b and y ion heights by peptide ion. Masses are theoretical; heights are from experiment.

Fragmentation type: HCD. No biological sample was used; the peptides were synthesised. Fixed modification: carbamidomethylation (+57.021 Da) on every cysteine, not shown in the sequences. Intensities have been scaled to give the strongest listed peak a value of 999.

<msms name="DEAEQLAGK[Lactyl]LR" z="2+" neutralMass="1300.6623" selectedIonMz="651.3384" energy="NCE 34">
<MZ>175.119 245.077 288.203 316.114 445.157 545.341 616.378 729.462 857.520 986.563 1057.600</MZ>
<height>999 510 251 195 83 404 722 349 260 300 129</height>
<assignment>"y(1)" "b(2)" "y(2)" "b(3)" "b(4)" "y(4)" "y(5)" "y(6)" "y(7)" "y(8)" "y(9)"</assignment>
</msms>

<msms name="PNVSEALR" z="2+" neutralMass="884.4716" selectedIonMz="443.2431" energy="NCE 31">
<MZ>175.119 212.103 288.203 311.171 359.240 398.203 488.283 527.246 575.315 598.283 674.383 788.426</MZ>
<height>293 999 64 199 261 44 240 5 845 2 748 804</height>
<assignment>"y(1)" "b(2)" "y(2)" "b(3)" "y(3)" "b(4)" "y(4)" "b(5)" "y(5)" "b(6)" "y(6)" "y(7)"</assignment>
</msms>

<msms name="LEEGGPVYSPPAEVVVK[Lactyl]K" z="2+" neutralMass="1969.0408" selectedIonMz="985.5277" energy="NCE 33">
<MZ>147.113 243.134 347.229 372.177 446.297 486.219 519.813 545.366 583.272 644.434 682.341 773.477 844.514 845.404 932.436 941.567 1038.619 1125.651 1288.715 1387.783 1425.690 1484.836 1541.857 1598.879</MZ>
<height>49 125 251 28 134 38 53 122 20 63 64 36 37 26 40 152 999 431 277 36 38 92 23 28</height>
<assignment>"y(1)" "b(2)" "y(2)" "b(3)" "y(3)" "b(5)" "y(9)++" "y(4)" "b(6)" "y(5)" "b(7)" "y(6)" "y(7)" "b(8)" "b(9)" "y(8)" "y(9)" "y(10)" "y(11)" "y(12)" "b(14)" "y(13)" "y(14)" "y(15)"</assignment>
</msms>

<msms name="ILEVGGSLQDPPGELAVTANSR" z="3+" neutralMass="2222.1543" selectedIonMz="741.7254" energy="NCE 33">
<MZ>175.119 227.175 262.151 356.218 376.194 447.231 455.286 512.308 548.279 557.796 569.329 606.323 647.347 656.361 663.836 718.384 769.445 784.407 831.468 897.504 960.511 1012.531 1017.532 1109.584 1114.585 1211.638 1263.658 1326.665 1392.701</MZ>
<height>202 328 41 323 96 272 76 27 719 150 32 999 720 110 18 784 51 24 416 54 94 292 213 25 479 369 22 58 87</height>
<assignment>"y(1)" "b(2)" "y(2)" "b(3)" "y(3)" "y(4)" "b(4)" "b(5)" "y(5)" "y(11)++" "b(6)" "y(12)++" "y(6)" "b(7)" "y(13)++" "y(7)" "b(8)" "y(15)++" "y(8)" "b(9)" "y(9)" "b(10)" "y(10)" "b(11)" "y(11)" "y(12)" "b(13)" "y(13)" "b(14)"</assignment>
</msms>

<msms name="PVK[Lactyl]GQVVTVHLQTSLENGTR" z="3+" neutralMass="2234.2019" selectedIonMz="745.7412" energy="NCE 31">
<MZ>175.119 197.128 276.167 333.188 345.182 390.734 397.245 441.258 447.231 454.266 559.322 576.274 582.325 615.864 628.323 681.393 689.358 776.390 777.915 780.461 827.450 877.437 891.479 919.990 952.018 980.578 1005.496 1020.048 1069.582 1255.639 1354.707 1455.755 1554.823</MZ>
<height>462 506 48 98 33 20 290 120 201 108 354 50 48 140 209 70 126 66 52 11 112 183 152 999 80 43 169 255 83 197 24 28 28</height>
<assignment>"y(1)" "b(2)" "y(2)" "y(3)" "y(6)++" "b(7)++" "b(3)" "b(8)++" "y(4)" "b(4)" "b(10)++" "y(5)" "b(5)" "b(11)++" "y(11)++" "b(6)" "y(6)" "y(7)" "y(14)++" "b(7)" "y(15)++" "y(8)" "y(16)++" "y(17)++" "b(17)++" "b(9)" "y(9)" "y(18)++" "y(19)++" "y(11)" "y(12)" "y(13)" "y(14)"</assignment>
</msms>

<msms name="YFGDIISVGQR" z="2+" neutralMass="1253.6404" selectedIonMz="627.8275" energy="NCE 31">
<MZ>175.119 303.178 311.139 360.199 368.160 459.267 483.187 546.296 546.299 596.271 659.383 709.356 772.468 944.516 1091.584</MZ>
<height>130 20 221 154 64 77 211 521 521 42 581 11 303 999 120</height>
<assignment>"y(1)" "y(2)" "b(2)" "y(3)" "b(3)" "y(4)" "b(4)" "y(10)++" "y(5)" "b(5)" "y(6)" "b(6)" "y(7)" "y(9)" "y(10)"</assignment>
</msms>

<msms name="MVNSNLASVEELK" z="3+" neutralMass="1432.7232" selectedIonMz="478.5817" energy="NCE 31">
<MZ>147.113 231.116 260.197 345.159 389.239 432.191 518.282 545.293 546.234 602.314 617.350 659.318 704.383 775.420 888.504</MZ>
<height>467 145 242 118 140 168 372 9 245 50 291 126 999 403 66</height>
<assignment>"y(1)" "b(2)" "y(2)" "b(3)" "y(3)" "b(4)" "y(4)" "y(10)++" "b(5)" "y(11)++" "y(5)" "b(6)" "y(6)" "y(7)" "y(8)"</assignment>
</msms>

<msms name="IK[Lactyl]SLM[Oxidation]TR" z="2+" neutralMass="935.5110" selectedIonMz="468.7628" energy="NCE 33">
<MZ>175.119 276.167 314.207 401.239 412.221 423.202 536.286 623.318 823.434</MZ>
<height>556 63 128 59 100 87 99 999 378</height>
<assignment>"y(1)" "y(2)" "b(2)" "b(3)" "y(6)++" "y(3)" "y(4)" "y(5)" "y(6)"</assignment>
</msms>

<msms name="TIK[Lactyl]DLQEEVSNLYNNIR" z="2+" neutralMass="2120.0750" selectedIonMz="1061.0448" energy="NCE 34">
<MZ>175.119 215.139 288.203 402.246 415.255 516.289 530.282 643.366 679.352 792.436 906.479 993.511 1092.580 1221.622 1350.665 1478.723 1591.807 1706.834 1906.950</MZ>
<height>383 135 86 104 261 263 306 59 407 177 264 999 571 616 699 563 268 354 77</height>
<assignment>"y(1)" "b(2)" "y(2)" "y(3)" "b(3)" "y(4)" "b(4)" "b(5)" "y(5)" "y(6)" "y(7)" "y(8)" "y(9)" "y(10)" "y(11)" "y(12)" "y(13)" "y(14)" "y(15)"</assignment>
</msms>

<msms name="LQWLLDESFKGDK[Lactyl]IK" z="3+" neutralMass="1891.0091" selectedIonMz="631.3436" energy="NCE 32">
<MZ>147.113 242.150 260.197 428.229 454.266 460.313 497.782 541.313 562.303 575.340 619.817 630.835 632.361 676.359 732.901 760.456 825.940 889.970 907.525 994.557 1123.599 1238.626 1351.710 1464.794</MZ>
<height>320 824 124 135 98 110 62 31 62 204 132 325 999 312 232 151 473 10 103 120 104 154 163 14</height>
<assignment>"y(1)" "b(2)" "y(2)" "b(3)" "y(7)++" "y(3)" "y(8)++" "b(4)" "y(9)++" "y(4)" "y(10)++" "b(10)++" "y(5)" "y(11)++" "y(12)++" "y(6)" "y(13)++" "y(14)++" "y(7)" "y(8)" "y(9)" "y(10)" "y(11)" "y(12)"</assignment>
</msms>